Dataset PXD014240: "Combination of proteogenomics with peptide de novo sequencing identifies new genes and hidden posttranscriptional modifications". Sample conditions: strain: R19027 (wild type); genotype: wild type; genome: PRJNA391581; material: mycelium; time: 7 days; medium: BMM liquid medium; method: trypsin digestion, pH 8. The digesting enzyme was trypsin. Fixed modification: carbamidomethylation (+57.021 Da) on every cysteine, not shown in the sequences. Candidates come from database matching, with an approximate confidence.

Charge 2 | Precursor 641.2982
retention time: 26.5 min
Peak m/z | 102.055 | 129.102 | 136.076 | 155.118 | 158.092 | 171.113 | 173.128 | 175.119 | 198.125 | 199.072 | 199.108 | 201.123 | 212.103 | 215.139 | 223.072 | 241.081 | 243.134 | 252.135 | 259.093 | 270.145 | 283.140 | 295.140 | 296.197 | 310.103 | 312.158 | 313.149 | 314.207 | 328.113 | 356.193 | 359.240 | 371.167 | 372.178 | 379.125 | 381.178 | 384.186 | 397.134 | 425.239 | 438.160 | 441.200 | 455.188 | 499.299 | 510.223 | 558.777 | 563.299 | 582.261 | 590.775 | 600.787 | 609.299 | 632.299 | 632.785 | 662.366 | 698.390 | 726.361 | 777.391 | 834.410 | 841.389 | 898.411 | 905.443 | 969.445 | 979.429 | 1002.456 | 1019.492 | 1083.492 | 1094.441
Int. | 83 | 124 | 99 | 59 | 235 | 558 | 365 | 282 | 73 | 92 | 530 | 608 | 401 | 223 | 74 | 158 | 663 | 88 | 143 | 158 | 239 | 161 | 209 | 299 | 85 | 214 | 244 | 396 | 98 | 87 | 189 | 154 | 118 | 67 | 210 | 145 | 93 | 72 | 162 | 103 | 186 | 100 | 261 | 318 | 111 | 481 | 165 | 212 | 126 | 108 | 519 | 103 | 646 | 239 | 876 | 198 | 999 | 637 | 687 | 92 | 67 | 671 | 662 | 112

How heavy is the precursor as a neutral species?
1280.582 Da, which is the difference m/z − 1.00728 multiplied by 2.

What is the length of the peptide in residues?
12 residues.

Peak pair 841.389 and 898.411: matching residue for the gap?
The match is glycine (G): gap 57.022, residue mass 57.021.

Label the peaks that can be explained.
y8	898.41
y8-CH4SO	834.41
y9	969.45
y10-CH4SO	1019.49
y10	1083.49
y6	726.36
y9-CH4SO	905.44
a2	171.11
b2	199.11
y6-CH4SO	662.37
y11++	590.78
int. PN	212.10
y5	563.30
y1	175.12
y11-CH4SO++	558.78
int. PNA	283.14
y7-CH4SO	777.39
y1-NH3	158.09
b3	313.15
precursor-CH4SO++	609.30
b4	384.19
y7	841.39
y5-CH4SO	499.30
y8-NH3++	441.20
b3-H2O	295.14
precursor-H2O++	632.30
y11-NH3++	582.26
precursor-NH3++	632.79
int. PNAGD	455.19
immonium Y	136.08
a4	356.19
y3	359.24

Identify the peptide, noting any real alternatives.
TPNAGDYGM[Oxidation]ALR - 0.99

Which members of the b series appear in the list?
b2, b3 and b4.

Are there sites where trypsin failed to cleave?
No.

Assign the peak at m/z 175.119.
m/z 175.119 corresponds to y1, i.e. the last residue (R), charge 1+.

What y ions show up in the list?
y1, y3, y5, y6, y7, y8, y9, y10 and y11.